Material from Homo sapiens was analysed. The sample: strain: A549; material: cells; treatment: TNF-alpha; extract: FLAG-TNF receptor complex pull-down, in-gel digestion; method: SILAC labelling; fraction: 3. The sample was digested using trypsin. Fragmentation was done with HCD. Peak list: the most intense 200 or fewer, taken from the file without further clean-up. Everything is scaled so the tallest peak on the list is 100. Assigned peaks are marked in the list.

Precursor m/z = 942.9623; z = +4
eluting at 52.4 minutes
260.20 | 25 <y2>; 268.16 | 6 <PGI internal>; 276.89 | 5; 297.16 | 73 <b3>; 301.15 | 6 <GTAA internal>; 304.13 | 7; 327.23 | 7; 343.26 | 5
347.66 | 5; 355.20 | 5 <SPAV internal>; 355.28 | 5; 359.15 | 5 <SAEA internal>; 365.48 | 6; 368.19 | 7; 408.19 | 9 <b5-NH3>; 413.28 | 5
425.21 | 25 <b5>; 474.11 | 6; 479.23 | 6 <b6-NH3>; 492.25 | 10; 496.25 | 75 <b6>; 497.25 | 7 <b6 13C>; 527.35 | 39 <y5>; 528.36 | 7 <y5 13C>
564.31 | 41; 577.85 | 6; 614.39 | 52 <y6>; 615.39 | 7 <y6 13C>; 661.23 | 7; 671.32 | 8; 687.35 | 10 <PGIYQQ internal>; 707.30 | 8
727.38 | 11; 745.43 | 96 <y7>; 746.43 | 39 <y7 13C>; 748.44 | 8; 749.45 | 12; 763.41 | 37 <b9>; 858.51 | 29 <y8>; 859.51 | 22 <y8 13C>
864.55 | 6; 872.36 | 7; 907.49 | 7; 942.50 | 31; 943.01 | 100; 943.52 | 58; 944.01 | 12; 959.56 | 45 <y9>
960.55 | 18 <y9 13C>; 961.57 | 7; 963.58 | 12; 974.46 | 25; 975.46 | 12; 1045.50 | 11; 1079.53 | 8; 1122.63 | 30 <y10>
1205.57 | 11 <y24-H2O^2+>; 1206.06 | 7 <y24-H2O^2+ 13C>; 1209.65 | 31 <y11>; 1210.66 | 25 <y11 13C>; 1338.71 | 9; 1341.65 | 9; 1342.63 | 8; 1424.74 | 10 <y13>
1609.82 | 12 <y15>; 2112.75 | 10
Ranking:
* AQPGAAPGIYQQSAEASSSQGTAANSQSYTIMSPAVLK isolated at M+1 (85%)
* another sequence or form (15%)
Mods: none
Elemental formula: C160H255N45O58S
Matched intensity: 61%
Bonds covered: 14 of 37
Protein match: RNA-binding protein 10 (RBM10, P98175)
Location: 499-536
Neutral mass: 3767.820 Da (M+1 peak)